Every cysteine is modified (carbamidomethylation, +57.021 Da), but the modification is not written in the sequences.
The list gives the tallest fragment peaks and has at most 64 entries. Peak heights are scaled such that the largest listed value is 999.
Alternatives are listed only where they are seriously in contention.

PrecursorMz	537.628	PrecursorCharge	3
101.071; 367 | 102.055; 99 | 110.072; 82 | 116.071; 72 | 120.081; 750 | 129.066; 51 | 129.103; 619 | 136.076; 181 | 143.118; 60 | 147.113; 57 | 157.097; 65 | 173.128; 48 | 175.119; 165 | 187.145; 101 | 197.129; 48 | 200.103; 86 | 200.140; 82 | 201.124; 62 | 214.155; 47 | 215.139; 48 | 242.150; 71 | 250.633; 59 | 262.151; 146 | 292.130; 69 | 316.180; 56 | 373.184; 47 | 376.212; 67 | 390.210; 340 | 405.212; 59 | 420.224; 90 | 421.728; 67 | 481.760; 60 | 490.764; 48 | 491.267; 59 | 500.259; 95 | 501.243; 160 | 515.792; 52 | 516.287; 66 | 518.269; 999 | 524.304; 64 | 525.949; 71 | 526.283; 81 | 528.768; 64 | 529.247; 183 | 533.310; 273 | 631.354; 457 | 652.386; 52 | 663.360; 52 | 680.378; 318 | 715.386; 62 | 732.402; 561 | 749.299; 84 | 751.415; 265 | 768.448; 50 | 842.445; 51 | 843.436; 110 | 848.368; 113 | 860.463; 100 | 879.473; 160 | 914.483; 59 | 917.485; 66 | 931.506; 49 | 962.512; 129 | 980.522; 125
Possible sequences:
#1 KYQLFAQTLQQSR - secure, 99%
Calculated mass: 1609.8576 Da
Matched intensity: 75%
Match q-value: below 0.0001
Order not fixed by the main ion series: K1-Q3
What each peak is:
101.071; 367 Imm-Q | 102.055; 99 ? | 110.072; 82 ? | 116.071; 72 ? | 120.081; 750 Imm-F | 129.066; 51 ? | 129.103; 619 ? | 136.076; 181 Imm-Y | 143.118; 60 ? | 147.113; 57 ? | 157.097; 65 ? | 173.128; 48 ? | 175.119; 165 y1 | 187.145; 101 internal TL-CO | 197.129; 48 internal TL-H2O | 200.103; 86 internal AQ | 200.140; 82 ? | 201.124; 62 ? | 214.155; 47 internal QL-CO | 215.139; 48 internal TL | 242.150; 71 internal QL | 250.633; 59 y4-H2O 2+ | 262.151; 146 y2 | 292.130; 69 internal YQ | 316.180; 56 y5 2+ | 373.184; 47 y3-NH3 | 376.212; 67 b6 2+ | 390.210; 340 y3 | 405.212; 59 internal YQL | 420.224; 90 b3 | 421.728; 67 y7-H2O 2+ | 481.760; 60 b8-H2O 2+ | 490.764; 48 b8 2+ | 491.267; 59 b8 2+ M+1 | 500.259; 95 y4-H2O | 501.243; 160 y4-NH3 | 515.792; 52 ? | 516.287; 66 b4-NH3 | 518.269; 999 y4 | 524.304; 64 ? | 525.949; 71 ? | 526.283; 81 ? | 528.768; 64 ? | 529.247; 183 ? | 533.310; 273 b4 | 631.354; 457 y5 | 652.386; 52 a5 | 663.360; 52 ? | 680.378; 318 b5 | 715.386; 62 ? | 732.402; 561 y6 | 749.299; 84 ? | 751.415; 265 b6 | 768.448; 50 ? | 842.445; 51 y7-H2O | 843.436; 110 y7-NH3 | 848.368; 113 ? | 860.463; 100 y7 | 879.473; 160 b7 | 914.483; 59 ? | 917.485; 66 ? | 931.506; 49 y8 | 962.512; 129 b8-H2O | 980.522; 125 b8

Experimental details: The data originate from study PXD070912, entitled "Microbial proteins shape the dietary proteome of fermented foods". Experimental condition: material: tempeh; extract: SDS lysate, S-Trap tryptic peptides. Digestion of the proteins employed trypsin. MS instrument: Orbitrap Exploris 480 | fragmentation: HCD.